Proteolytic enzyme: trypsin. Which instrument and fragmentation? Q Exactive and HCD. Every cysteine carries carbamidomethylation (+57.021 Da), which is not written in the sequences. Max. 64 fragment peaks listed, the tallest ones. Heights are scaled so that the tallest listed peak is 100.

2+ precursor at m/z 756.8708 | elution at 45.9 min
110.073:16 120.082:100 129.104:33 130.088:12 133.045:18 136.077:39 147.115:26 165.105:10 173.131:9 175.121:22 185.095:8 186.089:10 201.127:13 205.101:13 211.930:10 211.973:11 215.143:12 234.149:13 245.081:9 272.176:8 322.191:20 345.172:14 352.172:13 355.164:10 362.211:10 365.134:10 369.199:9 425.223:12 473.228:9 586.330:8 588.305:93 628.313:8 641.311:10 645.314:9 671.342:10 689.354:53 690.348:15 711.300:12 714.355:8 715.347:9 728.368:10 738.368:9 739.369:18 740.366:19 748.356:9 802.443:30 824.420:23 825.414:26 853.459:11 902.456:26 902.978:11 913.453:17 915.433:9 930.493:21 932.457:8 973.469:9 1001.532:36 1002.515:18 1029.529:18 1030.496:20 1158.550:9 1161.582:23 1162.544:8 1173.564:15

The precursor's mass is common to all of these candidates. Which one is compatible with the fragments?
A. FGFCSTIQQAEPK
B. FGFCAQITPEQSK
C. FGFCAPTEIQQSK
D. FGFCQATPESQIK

Result: B, FGFCAQITPEQSK. Looking at matched b and y ions, we get 4 for A, 11 for B, 6 for C and 6 for D.

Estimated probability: 0.99
What each peak is: 120.082 immonium F, 129.104 y1-H2O, 130.088 y1-NH3, 133.045 immonium C(cam), 147.115 y1, 205.101 b2, 215.143 internal-IT, 234.149 y2, 345.172 y6 2+, 352.172 b3, 355.164 internal-PEQ, 362.211 y3, 365.134 internal-GFC, 473.228 y4-H2O, 588.305 y5, 671.342 y6-H2O, 689.354 y6, 711.300 b6, 748.356 precursor-NH3 2+, 802.443 y7, 913.453 y8-NH3, 930.493 y8, 1001.532 y9, 1161.582 y10